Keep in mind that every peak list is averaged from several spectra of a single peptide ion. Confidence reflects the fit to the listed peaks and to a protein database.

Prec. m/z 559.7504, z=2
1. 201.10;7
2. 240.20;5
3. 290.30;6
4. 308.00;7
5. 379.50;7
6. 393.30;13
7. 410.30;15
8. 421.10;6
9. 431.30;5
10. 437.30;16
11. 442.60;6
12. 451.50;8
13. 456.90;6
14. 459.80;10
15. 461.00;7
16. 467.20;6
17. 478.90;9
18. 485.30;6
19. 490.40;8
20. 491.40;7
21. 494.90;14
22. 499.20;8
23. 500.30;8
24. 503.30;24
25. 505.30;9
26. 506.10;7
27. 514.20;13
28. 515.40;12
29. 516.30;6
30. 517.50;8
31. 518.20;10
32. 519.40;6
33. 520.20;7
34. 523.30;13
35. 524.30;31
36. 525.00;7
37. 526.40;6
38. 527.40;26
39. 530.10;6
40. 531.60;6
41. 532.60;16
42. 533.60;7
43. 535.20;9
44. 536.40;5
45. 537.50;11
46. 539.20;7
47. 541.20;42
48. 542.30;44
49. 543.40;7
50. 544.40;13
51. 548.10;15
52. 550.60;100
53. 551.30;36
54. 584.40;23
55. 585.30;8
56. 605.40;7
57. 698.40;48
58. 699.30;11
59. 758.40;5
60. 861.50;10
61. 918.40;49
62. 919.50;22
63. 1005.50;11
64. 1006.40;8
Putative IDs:
* LSGYNFM(ox)DR 99%
Modified residues: oxidation on M7; Molecular formula: C48H71N13O16S; Monoisotopic mass: 1117.4862 Da; Explained intensity: 43%; Source protein: Splicing factor 3B subunit 6-like protein (SPBC29A3.07c, O59670); Location: 70-78
Fragment assignments:
mz,ion
290.30,y2 +DR
437.30,y3 +M(ox)
584.40,y4 +F
698.40,y5 +N
861.50,y6 +Y
431.30,y6^2+
918.40,y7 +G
459.80,y7^2+
1005.50,y8 +S
503.30,y8^2+
201.10,b2 +LS
535.20,b5 +GYN
240.20,b3-H2O
393.30,a4
550.60,p-H2O^2+
585.30,y4 13C
699.30,y5 13C
919.50,y7 13C
1006.40,y8 13C

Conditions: Organism(s): Schizosaccharomyces pombe. Fragmentation | CID. Fragment masses are of low resolution, good to about 0.5 m/z.